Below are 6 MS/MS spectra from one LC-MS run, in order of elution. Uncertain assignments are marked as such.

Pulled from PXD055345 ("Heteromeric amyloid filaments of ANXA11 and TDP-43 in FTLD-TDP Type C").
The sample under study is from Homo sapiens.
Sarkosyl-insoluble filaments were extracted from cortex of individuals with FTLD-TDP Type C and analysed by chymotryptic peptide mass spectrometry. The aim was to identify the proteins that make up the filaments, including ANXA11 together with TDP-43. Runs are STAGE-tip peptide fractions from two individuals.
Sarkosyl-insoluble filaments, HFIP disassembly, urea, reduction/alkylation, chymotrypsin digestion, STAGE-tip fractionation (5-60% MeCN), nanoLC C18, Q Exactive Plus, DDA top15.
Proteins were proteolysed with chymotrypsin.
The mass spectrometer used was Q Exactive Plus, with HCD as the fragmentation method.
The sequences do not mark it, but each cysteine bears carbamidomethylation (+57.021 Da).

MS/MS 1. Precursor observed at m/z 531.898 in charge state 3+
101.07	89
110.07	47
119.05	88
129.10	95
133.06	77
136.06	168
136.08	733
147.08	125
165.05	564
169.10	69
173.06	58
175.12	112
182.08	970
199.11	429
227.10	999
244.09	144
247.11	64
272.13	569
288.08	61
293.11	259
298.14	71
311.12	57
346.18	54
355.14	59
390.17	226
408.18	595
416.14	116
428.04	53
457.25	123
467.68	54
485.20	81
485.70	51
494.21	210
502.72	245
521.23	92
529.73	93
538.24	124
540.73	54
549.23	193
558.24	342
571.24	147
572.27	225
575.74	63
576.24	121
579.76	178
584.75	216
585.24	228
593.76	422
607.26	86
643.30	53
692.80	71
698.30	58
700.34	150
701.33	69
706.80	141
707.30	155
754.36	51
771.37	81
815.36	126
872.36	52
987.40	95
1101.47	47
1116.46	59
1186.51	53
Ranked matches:
1) RN[Deamidated]GKDQDGDQAPEY, near certain, 99%
Marked peaks:
| m/z | ion |
|---|---|
| 101.07 | immonium Q |
| 136.08 | immonium Y |
| 169.10 | AP internal |
| 173.06 | N[Deamidated]G internal |
| 182.08 | y1 |
| 199.11 | PE-CO internal |
| 227.10 | PE internal |
| 244.09 | DQ internal |
| 272.13 | b2 |
| 288.08 | DGD internal |
| 293.11 | y2-H2O |
| 298.14 | APE internal |
| 311.12 | y2 |
| 390.17 | y3-H2O |
| 408.18 | y3 |
| 416.14 | DQDG internal |
| 457.25 | b4 |
| 485.20 | b9-H2O(2+) |
| 485.70 | b9-NH3(2+) |
| 494.21 | b9(2+) |
| 549.23 | b10-H2O(2+) |
| 558.24 | b10(2+) |
| 572.27 | b5 |
| 584.75 | b11-H2O(2+) |
| 585.24 | b11-NH3(2+) |
| 593.76 | b11(2+) |
| 698.30 | b13-NH3(2+) |
| 700.34 | b6 |
| 706.80 | b13(2+) |
| 707.30 | b13(2+)+i |
| 815.36 | b7 |
| 987.40 | b9 |
| 1186.51 | b11 |

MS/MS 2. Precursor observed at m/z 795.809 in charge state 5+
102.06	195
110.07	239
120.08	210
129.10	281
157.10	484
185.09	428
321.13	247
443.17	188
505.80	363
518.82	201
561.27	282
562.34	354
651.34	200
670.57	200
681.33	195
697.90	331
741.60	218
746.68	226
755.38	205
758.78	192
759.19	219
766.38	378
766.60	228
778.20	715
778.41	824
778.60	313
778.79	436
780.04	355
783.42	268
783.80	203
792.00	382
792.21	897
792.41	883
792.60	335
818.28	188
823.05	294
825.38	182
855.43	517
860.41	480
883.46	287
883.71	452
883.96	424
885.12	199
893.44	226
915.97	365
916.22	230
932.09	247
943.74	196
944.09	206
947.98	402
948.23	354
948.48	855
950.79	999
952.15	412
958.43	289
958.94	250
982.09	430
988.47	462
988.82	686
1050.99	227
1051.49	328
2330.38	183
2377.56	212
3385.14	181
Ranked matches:
1) SPEELKVKVLGDVIEVHGKHEERQDEHGFISREF via the M+2 peak, very likely, 90%
Marked peaks:
| m/z | ion |
|---|---|
| 102.06 | immonium E |
| 110.07 | immonium H |
| 120.08 | immonium F |
| 157.10 | a2 |
| 185.09 | b2 |
| 443.17 | b4 |
| 505.80 | b9(2+) |
| 561.27 | y9(2+) |
| 562.34 | b10(2+) |
| 651.34 | y5 |
| 697.90 | b13(2+) |
| 746.68 | y18(3+) |
| 766.38 | b7-NH3 |
| 783.42 | b7 |
| 792.00 | precursor-NH3(5+) |
| 825.38 | y13(2+) |
| 855.43 | y7 |
| 860.41 | y21(3+) |
| 893.44 | y22(3+) |
| 950.79 | y24(3+) |
| 958.43 | y15(2+) |
| 988.47 | y25(3+) |
| 1050.99 | y17(2+) |
| 1051.49 | y17(2+)+i |

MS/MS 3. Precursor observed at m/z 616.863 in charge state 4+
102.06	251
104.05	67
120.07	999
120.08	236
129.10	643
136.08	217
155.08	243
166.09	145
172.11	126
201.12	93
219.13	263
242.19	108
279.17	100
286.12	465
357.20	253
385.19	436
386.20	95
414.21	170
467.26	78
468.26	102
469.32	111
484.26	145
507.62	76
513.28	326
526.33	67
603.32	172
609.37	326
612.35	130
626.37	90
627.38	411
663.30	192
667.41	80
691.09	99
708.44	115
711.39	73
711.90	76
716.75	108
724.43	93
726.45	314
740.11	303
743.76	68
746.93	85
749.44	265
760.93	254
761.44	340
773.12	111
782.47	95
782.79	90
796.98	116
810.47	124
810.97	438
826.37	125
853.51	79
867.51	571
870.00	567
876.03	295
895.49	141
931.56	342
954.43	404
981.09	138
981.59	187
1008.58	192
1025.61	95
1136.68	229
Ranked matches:
1) KIGGIGTVPVGRVETGVLKPGMVVT, very likely, 90%
Marked peaks:
| m/z | ion |
|---|---|
| 102.06 | y1-H2O |
| 104.05 | immonium M |
| 120.07 | y1 |
| 155.08 | PG internal |
| 201.12 | y2-H2O |
| 219.13 | y2 |
| 242.19 | b2 |
| 286.12 | PGM internal |
| 385.19 | PGMV internal |
| 414.21 | KPGM internal |
| 469.32 | b5 |
| 484.26 | PGMVV internal |
| 526.33 | b6 |
| 603.32 | y6 |
| 609.37 | b7-H2O |
| 627.38 | b7 |
| 708.44 | b8-H2O |
| 726.45 | b8 |
| 749.44 | b23(3+) |
| 761.44 | b16(2+) |
| 810.97 | b17(2+) |
| 867.51 | b18(2+) |
| 870.00 | y17(2+) |
| 931.56 | b19(2+) |

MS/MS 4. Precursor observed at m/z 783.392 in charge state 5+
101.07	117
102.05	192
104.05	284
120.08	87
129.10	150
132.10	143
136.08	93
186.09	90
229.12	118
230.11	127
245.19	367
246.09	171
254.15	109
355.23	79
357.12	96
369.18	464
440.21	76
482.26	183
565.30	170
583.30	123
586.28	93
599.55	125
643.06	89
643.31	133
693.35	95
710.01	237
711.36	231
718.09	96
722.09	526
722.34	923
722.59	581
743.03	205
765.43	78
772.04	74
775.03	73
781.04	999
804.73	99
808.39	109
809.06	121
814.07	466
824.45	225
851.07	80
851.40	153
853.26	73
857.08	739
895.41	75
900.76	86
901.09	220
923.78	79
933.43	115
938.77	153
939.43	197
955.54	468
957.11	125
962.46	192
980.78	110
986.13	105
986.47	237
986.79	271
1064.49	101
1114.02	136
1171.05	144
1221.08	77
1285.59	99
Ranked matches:
1) KKNHEEEM[Oxidation]KDLRNVSTGDVNVEMNAAPGVDLTQLL via the M+2 peak, likely, 75%
2) KKNHEEEM[Oxidation]KDLRNVSTGDVN[Deamidated]VEMNAAPGVDLTQLL via the M+1 peak, long shot, 5%
Either deamidation, or the instrument picked a heavier isotope.
Marked peaks, taking the likeliest candidate:
| m/z | ion |
|---|---|
| 101.07 | immonium Q |
| 102.05 | immonium E |
| 104.05 | immonium M |
| 129.10 | b2(2+) |
| 132.10 | y1 |
| 186.09 | NA internal |
| 229.12 | DL internal |
| 230.11 | TQ internal |
| 245.19 | y2 |
| 246.09 | MN internal |
| 254.15 | PGV internal |
| 355.23 | y3-H2O |
| 369.18 | PGVD internal |
| 482.26 | PGVDL internal |
| 583.30 | PGVDLT internal |
| 643.31 | b10(2+) |
| 710.01 | b18(3+) |
| 743.03 | b19(3+) |
| 781.04 | b20(3+) |
| 814.07 | b21(3+) |
| 857.08 | b22(3+) |
| 895.41 | b7 |
| 900.76 | b23(3+) |
| 901.09 | b23(3+)+i |
| 938.77 | b24(3+) |
| 955.54 | y9 |
| 962.46 | b25(3+) |
| 986.13 | b26(3+) |
| 1064.49 | b18(2+) |
| 1114.02 | b19(2+) |
| 1171.05 | b20(2+) |
| 1285.59 | b10 |

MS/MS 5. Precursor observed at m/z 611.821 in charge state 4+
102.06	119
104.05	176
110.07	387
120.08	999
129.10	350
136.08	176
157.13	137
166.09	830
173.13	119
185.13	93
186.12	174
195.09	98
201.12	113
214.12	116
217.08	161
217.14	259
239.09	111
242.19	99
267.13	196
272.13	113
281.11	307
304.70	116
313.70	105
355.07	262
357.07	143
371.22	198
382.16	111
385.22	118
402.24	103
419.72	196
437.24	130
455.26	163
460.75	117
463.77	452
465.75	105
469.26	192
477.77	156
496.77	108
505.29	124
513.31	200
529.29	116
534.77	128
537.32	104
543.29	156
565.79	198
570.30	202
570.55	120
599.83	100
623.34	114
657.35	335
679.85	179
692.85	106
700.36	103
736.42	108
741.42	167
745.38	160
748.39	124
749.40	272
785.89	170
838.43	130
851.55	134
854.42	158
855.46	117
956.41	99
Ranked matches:
1) RDLKLDNVMLDAEGHIKITDF via the M+1 peak, near certain, 99%
Marked peaks:
| m/z | ion |
|---|---|
| 102.06 | immonium E |
| 104.05 | immonium M |
| 110.07 | immonium H |
| 120.08 | immonium F |
| 166.09 | y1 |
| 186.12 | NV-CO internal |
| 195.09 | GH internal |
| 214.12 | NV internal |
| 217.08 | TD internal |
| 242.19 | LK internal |
| 272.13 | b2 |
| 281.11 | y2 |
| 304.70 | b5-H2O(2+) |
| 313.70 | b5(2+) |
| 371.22 | b6(2+) |
| 382.16 | y3 |
| 385.22 | b3 |
| 419.72 | b7-NH3(2+) |
| 437.24 | y7(2+) |
| 465.75 | y8(2+) |
| 469.26 | b8-NH3(2+) |
| 477.77 | b8(2+) |
| 513.31 | b4 |
| 534.77 | b9-NH3(2+) |
| 543.29 | b9(2+) |
| 565.79 | y10(2+) |
| 599.83 | b10(2+) |
| 623.34 | y5 |
| 657.35 | b11(2+) |
| 679.85 | y12(2+) |
| 736.42 | y6 |
| 741.42 | b6 |
| 745.38 | y13(2+) |
| 785.89 | b14(2+) |
| 838.43 | b7-NH3 |
| 854.42 | b15(2+) |
| 855.46 | b7 |

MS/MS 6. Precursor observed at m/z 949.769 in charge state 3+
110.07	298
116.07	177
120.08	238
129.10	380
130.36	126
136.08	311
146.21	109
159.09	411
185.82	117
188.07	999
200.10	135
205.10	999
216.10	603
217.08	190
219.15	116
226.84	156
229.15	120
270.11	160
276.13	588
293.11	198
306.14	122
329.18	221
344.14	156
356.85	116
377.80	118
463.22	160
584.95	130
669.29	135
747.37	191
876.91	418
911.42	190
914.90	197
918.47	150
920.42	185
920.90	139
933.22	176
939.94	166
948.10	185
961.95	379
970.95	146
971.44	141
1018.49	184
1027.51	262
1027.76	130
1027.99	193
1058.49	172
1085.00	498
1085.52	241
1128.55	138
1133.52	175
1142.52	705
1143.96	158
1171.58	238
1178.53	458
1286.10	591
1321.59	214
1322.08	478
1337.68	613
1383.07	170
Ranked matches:
1) SQILSDREEIAHNMQSTLDDATDAW via the M+1 peak, near certain, 99%
Marked peaks:
| m/z | ion |
|---|---|
| 110.07 | immonium H |
| 159.09 | immonium W |
| 205.10 | y1 |
| 216.10 | b2 |
| 217.08 | TD internal |
| 276.13 | y2 |
| 329.18 | b3 |
| 344.14 | LDD internal |
| 747.37 | b13(2+) |
| 876.91 | b15(2+) |
| 911.42 | b16-H2O(2+) |
| 920.42 | b16(2+) |
| 961.95 | b17-H2O(2+) |
| 970.95 | b17(2+) |
| 1018.49 | b18-H2O(2+) |
| 1027.51 | b18(2+) |
| 1058.49 | b9 |
| 1085.00 | b19(2+) |
| 1133.52 | b20-H2O(2+) |
| 1142.52 | b20(2+) |
| 1171.58 | b10 |
| 1286.10 | b23(2+) |
| 1321.59 | b24(2+) |
| 1322.08 | b24(2+)+i |